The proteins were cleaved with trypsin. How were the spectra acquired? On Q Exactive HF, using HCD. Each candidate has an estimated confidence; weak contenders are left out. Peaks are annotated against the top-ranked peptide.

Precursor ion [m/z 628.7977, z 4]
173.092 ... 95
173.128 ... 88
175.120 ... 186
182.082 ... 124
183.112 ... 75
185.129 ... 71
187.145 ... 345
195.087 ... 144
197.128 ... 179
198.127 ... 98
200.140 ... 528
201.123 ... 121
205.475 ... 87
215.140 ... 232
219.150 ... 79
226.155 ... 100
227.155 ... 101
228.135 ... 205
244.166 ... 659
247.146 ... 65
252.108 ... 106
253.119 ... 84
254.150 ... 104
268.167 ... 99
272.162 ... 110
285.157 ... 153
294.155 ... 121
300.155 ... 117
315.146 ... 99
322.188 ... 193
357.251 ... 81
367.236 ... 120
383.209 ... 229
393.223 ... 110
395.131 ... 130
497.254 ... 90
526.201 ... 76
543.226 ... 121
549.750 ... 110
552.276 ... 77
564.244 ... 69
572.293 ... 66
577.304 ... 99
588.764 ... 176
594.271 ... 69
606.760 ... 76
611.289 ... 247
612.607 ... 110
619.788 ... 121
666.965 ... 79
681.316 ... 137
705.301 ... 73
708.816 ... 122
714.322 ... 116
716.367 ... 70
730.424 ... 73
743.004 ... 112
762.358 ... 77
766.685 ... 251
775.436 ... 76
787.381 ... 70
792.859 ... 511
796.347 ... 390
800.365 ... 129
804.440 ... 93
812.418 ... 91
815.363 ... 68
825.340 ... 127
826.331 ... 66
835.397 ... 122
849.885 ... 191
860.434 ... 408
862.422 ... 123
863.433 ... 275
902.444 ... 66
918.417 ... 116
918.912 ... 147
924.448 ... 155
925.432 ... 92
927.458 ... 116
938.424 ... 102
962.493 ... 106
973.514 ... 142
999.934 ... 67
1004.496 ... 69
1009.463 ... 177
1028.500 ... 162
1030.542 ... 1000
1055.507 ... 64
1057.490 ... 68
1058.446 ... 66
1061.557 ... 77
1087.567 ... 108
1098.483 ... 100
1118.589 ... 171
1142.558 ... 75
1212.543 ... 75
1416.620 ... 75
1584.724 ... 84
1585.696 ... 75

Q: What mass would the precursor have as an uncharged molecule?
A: 2511.162 Da, obtained as 4 × (m/z − 1.00728).

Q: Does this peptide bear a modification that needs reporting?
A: Yes, list propionamide on C14.

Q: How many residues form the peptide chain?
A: It contains 21 residues.

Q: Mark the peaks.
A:
175.12 → y1
322.19 → y2
552.28 → y4
681.32 → y5
796.35 → y6
924.45 → y7
1098.48 → y8
549.75 → y8++
1212.54 → y9
606.76 → y9++
1416.62 → y11
708.82 → y11++
1584.72 → y13
792.86 → y13++
849.89 → y14++
918.42 → y15++
612.61 → y15+++
999.93 → y16++
666.97 → y16+++
705.30 → y17+++
743.00 → y18+++
766.69 → y19+++
800.37 → y20+++
215.14 → b2
611.29 → b16+++
197.13 → b2-H2O
268.17 → b3-H2O
187.15 → a2
300.16 → int(ALD)
918.91 → y15++ isotope

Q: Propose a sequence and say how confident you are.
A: LTALDYHNPAGFNC[Propionamide]KDETEFR
Certainty: highly likely
Also possible: none in contention

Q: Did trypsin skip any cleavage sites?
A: Number missed: 1, directly after K15.